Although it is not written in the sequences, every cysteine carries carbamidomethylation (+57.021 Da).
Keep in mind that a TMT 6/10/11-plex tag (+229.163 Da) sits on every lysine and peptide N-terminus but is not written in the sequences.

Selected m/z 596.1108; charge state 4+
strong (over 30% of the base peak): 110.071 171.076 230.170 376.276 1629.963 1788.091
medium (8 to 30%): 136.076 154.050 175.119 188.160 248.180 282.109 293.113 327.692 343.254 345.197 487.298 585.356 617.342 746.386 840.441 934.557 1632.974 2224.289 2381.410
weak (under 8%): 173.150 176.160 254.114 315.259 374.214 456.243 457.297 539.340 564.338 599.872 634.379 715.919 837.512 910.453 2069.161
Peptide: DALKTEFKANAEK
Confidence: 0.60
Labelled peaks:
m/z 230.17: tag ion
m/z 345.20: b1
m/z 376.28: y1
m/z 837.51: b9-H2O++
m/z 1788.09: b10-H2O
m/z 2381.41: precursor

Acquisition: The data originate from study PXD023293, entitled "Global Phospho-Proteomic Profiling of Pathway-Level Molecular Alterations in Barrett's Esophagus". Species sampled: Homo sapiens. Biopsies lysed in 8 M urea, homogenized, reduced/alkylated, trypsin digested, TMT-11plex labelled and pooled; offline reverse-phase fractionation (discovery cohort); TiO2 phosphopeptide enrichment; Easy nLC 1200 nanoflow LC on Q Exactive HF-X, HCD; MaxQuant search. Recorded for this sample: material: esophageal biopsy; multiplexed: Barrett's esophagus, paired adjacent normal and non-Barrett's control biopsies. The proteins had been digested by trypsin. Instrument = Q Exactive HF-X. Peaks come from MaxQuant's processed lists, in which most multiply charged fragments are given as 1+.